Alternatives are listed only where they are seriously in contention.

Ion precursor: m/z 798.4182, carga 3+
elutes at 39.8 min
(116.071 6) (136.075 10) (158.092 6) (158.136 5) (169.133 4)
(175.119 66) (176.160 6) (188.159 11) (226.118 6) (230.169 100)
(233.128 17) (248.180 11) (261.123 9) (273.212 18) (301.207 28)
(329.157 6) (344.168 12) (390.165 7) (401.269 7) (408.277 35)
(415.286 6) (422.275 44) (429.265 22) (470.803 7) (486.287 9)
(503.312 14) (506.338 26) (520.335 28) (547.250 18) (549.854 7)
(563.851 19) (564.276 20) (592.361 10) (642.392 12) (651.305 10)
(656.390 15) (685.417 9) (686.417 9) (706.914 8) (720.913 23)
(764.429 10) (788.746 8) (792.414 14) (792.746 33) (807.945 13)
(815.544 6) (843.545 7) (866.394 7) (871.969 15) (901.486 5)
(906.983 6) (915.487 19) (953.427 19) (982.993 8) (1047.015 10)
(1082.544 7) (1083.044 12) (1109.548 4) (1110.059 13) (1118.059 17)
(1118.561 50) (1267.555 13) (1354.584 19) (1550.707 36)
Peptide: (tmt)-AQGK(tmt)PVSGQESSQSPYER (0.99)
PTMs: a TMT 6/10/11-plex tag on the N-terminus and a TMT 6/10/11-plex tag on K4; Elemental formula: C96[13C]8H167N27[15N]2O35; Calculated monoisotopic mass: 2392.2388 Da; Matched intensity: 72%; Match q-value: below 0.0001; Protein: Protein transport protein Sec31A (Sec31a, Q3UPL0); Protein's organism: Mus musculus; Neutral mass: 2392.233 Da
Fragment matches: 175.119 = y1 | 564.276 = y4 | 651.305 = y5 | 866.394 = y7 | 953.427 = y8 | 1267.555 = y11 | 1354.584 = y12 | 1550.707 = y14 | 982.993 = y16(2+) | 1047.015 = y17(2+) | 301.207 = b1 | 429.265 = b2 | 486.287 = b3 | 843.545 = b4 | 422.275 = b4(2+) | 470.803 = b5(2+) | 520.335 = b6(2+) | 563.851 = b7(2+) | 592.361 = b8(2+) | 656.390 = b9(2+) | 720.913 = b10(2+) | 764.429 = b11(2+) | 807.945 = b12(2+) | 871.969 = b13(2+) | 915.487 = b14(2+) | 1110.059 = b17(2+) | 158.092 = y1-NH3 | 547.250 = y4-NH3 | 906.983 = b14-NH3(2+) | 273.212 = a1 | 401.269 = a2 | 815.544 = a4 | 792.414 = precursor-H2O(3+) | 792.746 = precursor-NH3(3+) | 233.128 = int(PY-CO) | 261.123 = int(PY) | 390.165 = int(PYE) | 415.286 = int(GK(tmt)) | 136.075 = Imm-Y | 230.169 = whole tag

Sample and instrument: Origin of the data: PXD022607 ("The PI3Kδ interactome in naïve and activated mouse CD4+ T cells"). Sample species: Mus musculus. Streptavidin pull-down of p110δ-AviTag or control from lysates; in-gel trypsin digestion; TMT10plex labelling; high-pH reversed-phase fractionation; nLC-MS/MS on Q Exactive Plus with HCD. The protease here was trypsin. Mass spectrometer Q Exactive Plus, fragmentation HCD.